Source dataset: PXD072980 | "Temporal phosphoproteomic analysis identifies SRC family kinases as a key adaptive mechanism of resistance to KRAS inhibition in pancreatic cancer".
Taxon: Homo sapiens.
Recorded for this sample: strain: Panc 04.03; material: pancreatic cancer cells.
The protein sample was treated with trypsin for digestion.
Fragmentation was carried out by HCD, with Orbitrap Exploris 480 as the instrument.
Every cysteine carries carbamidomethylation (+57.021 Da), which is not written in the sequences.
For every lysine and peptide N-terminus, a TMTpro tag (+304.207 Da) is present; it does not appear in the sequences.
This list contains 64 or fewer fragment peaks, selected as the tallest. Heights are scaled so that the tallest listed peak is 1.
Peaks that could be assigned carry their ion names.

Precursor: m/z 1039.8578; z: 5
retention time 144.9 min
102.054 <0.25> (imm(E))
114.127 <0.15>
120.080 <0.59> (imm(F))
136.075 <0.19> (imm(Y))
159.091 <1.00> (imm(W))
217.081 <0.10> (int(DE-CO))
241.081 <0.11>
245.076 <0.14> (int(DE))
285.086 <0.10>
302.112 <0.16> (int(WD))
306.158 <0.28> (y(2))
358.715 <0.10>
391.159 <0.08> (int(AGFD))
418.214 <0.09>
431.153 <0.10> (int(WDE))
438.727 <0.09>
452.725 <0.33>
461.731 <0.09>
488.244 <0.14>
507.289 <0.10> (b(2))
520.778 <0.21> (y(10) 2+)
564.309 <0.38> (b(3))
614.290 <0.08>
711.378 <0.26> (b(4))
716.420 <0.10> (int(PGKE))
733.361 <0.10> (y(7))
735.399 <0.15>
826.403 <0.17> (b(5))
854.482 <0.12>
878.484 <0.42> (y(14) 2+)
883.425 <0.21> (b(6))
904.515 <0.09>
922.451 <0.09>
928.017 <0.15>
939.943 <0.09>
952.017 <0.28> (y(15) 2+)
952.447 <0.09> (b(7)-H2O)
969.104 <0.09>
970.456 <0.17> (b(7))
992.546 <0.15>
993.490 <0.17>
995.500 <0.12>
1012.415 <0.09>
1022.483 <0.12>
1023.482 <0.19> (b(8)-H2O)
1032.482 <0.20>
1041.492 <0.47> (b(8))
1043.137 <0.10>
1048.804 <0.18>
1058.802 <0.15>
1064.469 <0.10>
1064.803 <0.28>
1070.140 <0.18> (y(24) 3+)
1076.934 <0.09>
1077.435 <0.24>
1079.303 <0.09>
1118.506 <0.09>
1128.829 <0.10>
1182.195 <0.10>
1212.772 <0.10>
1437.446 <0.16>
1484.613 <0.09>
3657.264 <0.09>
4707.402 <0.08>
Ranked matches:
* MAGFDGSAWDEEEEEPPDH[Oxidation]QY[Phospho]Y[Phospho]NDFPGKEPPLGGVVDMR	possible, 45%
* MAGFDGSAW[Oxidation]DEEEEEPPDHQY[Phospho]Y[Phospho]NDFPGKEPPLGGVVDMR	unlikely, 20%
* MAGFDGSAWDEEEEEPP[Oxidation]DHQY[Phospho]Y[Phospho]NDFPGKEPPLGGVVDMR	unlikely, 10%
* MAGFDGSAWDEEEEEP[Oxidation]PDHQY[Phospho]Y[Phospho]NDFPGKEPPLGGVVDMR	unlikely, 10%
Too few site-determining ions to place the modification firmly.
Organism: Homo sapiens
Precursor neutral mass: 5194.253 Da